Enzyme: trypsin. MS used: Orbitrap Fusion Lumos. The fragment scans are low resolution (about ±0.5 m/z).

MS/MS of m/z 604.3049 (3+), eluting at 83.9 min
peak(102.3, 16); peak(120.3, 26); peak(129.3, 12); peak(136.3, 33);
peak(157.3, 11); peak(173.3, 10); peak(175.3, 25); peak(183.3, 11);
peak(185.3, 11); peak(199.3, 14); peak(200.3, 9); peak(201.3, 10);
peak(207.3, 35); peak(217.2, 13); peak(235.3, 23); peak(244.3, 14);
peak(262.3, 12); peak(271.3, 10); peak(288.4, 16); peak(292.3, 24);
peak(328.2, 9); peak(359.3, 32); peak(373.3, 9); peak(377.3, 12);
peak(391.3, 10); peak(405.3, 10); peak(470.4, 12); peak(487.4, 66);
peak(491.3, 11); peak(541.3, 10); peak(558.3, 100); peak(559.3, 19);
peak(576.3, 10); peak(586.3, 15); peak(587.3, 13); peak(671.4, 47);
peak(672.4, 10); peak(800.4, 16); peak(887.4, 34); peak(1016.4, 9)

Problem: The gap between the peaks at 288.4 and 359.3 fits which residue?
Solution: The observed gap, 70.9, agrees with the residue mass of alanine (A), 71.0.

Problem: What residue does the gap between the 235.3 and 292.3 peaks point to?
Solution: The gap is 57.0, which matches glycine (G), residue mass 57.0.

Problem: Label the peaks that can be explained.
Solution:
y1 +R: 175.3
y2 +L: 288.4
y3 +A: 359.3
y4 +Q: 487.4
y4^2+: 244.3
y5 +A: 558.3
y6 +L: 671.4
y7 +E: 800.4
y8 +S: 887.4
b2 +AY: 235.3
b3 +G: 292.3
b4 +L: 405.3
y1-H2O: 157.3
y2-NH3: 271.3
y4-NH3: 470.4
y5-NH3: 541.3
b2-H2O: 217.2
a2: 207.3
a4: 377.3
Imm-F: 120.3
Imm-Y: 136.3
y5 M+1: 559.3
y6 M+1: 672.4

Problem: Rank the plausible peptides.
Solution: AYGLFNEESELAQALR
Confidence: confident